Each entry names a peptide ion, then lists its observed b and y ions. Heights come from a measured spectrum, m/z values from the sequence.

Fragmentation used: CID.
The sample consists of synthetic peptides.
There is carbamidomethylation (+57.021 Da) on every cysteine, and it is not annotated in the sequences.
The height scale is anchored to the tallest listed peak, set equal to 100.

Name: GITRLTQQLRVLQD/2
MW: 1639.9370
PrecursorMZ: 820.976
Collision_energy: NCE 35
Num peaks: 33
262.10 1 y2
272.16 1 b3
375.19 1 y3
385.73 1 b7++
428.26 4 b4
436.25 1 y7++
449.76 1 b8++
474.26 1 y4
500.28 1 y8++
506.30 1 b9++
541.35 3 b5
584.35 23 b10++
607.35 1 y10++
630.36 6 y5
633.89 4 b11++
642.39 6 b6
685.40 4 y11++
690.43 13 b12++
735.92 5 y12++
743.44 6 y6
754.46 100 b13++
770.45 7 b7
792.47 2 y13++
871.50 6 y7
898.51 7 b8
999.56 4 y8
1011.59 5 b9
1100.61 12 y9
1167.70 1 b10
1213.69 10 y10
1266.76 1 b11
1369.79 1 y11
1379.85 1 b12

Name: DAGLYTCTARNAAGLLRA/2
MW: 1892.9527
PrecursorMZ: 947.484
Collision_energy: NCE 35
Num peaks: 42
357.18 1 b4
359.24 1 y3
471.29 1 y9++
472.32 1 y4
506.80 1 y10++
520.24 1 b5
529.35 2 y5
555.26 1 b10++
557.33 1 y11++
600.38 2 y6
612.28 1 b11++
621.29 1 b6
637.34 1 y12++
671.42 2 y7
683.31 1 b13++
687.87 1 y13++
711.83 2 b14++
768.37 2 b15++
769.40 2 y14++
781.32 1 b7
785.46 3 y8
824.91 1 b16++
825.94 1 y15++
854.45 15 y16++
882.37 2 b8
889.97 100 y17++
902.96 15 b17++
953.40 1 b9
1012.60 1 y10
1109.50 2 b10
1113.65 1 y11
1223.55 1 b11
1273.68 1 y12
1294.58 1 b12
1365.62 2 b13
1374.73 1 y13
1422.64 1 b14
1535.73 1 b15
1537.79 1 y14
1648.81 1 b16
1650.87 1 y15
1707.90 1 y16

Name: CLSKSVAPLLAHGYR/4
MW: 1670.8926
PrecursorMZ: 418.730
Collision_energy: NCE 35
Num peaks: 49
169.59 1 y2++
175.12 1 y1
178.09 1 y4+++
198.11 1 y3++
239.47 1 y6+++
245.13 3 b4++
266.63 10 y4++
274.12 8 b2
277.16 1 y7+++
288.64 1 b5++
302.15 6 y5++
309.51 90 y8+++
338.18 12 b6++
338.18 12 y2
358.70 10 y6++
361.15 5 b3
366.21 1 y10+++
373.70 31 b7++
395.20 15 y3
395.22 15 y11+++
415.24 1 y7++
422.22 1 b8++
445.58 3 b13+++
478.77 1 b9++
489.25 7 b4
499.28 100 y9++
499.93 100 b14+++
504.63 10 y14+++
532.26 10 y4
535.31 2 b10++
548.82 7 y10++
570.83 48 b11++
576.28 11 b5
592.33 11 y11++
603.30 10 y5
639.36 1 b12++
656.38 1 y12++
675.35 9 b6
699.90 1 y13++
716.38 8 y6
746.39 10 b7
749.40 1 b14++
756.44 1 y14++
829.47 1 y7
843.44 1 b8
926.52 1 y8
956.52 1 b9
997.56 1 y9
1069.61 1 b10

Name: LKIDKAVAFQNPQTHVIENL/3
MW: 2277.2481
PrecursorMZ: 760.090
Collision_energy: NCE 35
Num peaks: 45
242.19 1 b2
246.14 4 y2
335.22 1 b6++
355.27 1 b3
362.70 1 y6++
375.19 4 y3
413.23 1 y7++
420.27 1 b8++
470.30 3 b4
477.26 1 y8++
488.27 2 y4
493.81 1 b9++
525.78 3 y9++
557.83 4 b10++
587.34 2 y5
598.39 13 b5
614.86 14 b11++
663.38 4 b12++
669.43 5 b6
720.37 4 y12++
724.40 4 y6
727.41 9 b13++
768.50 4 b7
805.42 3 y14++
825.45 3 y7
839.53 5 b8
840.94 4 y15++
896.00 27 b16++
904.99 3 y16++
952.54 100 b17++
953.51 45 y8
962.50 3 y17++
986.60 3 b9
1017.06 91 b18++
1019.04 21 y18++
1050.56 8 y9
1083.09 3 y19++
1114.66 2 b10
1164.60 4 y10
1228.70 3 b11
1292.66 1 y11
1439.73 1 y12
1510.76 1 y13
1680.87 1 y15
1691.92 1 b15

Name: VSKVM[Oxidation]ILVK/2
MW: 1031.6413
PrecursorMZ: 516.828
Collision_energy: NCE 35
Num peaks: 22
147.11 2 y1
187.11 3 b2
246.18 9 y2
281.16 1 b5++
310.20 1 y5++
315.20 6 b3
337.70 1 b6++
359.27 5 y3
394.24 2 b7++
414.27 13 b4
423.78 93 y7++
443.78 1 b8++
467.29 100 y8++
472.35 12 y4
561.31 3 b5
619.38 28 y5
674.39 6 b6
718.45 62 y6
787.47 15 b7
846.55 18 y7
886.54 22 b8
933.58 6 y8

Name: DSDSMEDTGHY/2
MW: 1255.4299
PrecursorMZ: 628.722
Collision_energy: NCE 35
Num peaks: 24
182.08 2 y1
203.07 12 b2
318.09 12 b3
319.14 4 y2
361.14 1 y6++
376.16 20 y3
405.13 25 b4
426.66 1 y7++
470.18 5 y8++
477.21 27 y4
527.69 14 y9++
536.17 26 b5
538.19 24 b10++
571.21 7 y10++
592.24 57 y5
665.21 27 b6
721.28 100 y6
780.24 15 b7
852.32 47 y7
881.28 14 b8
938.30 3 b9
939.35 40 y8
1054.38 28 y9
1075.36 11 b10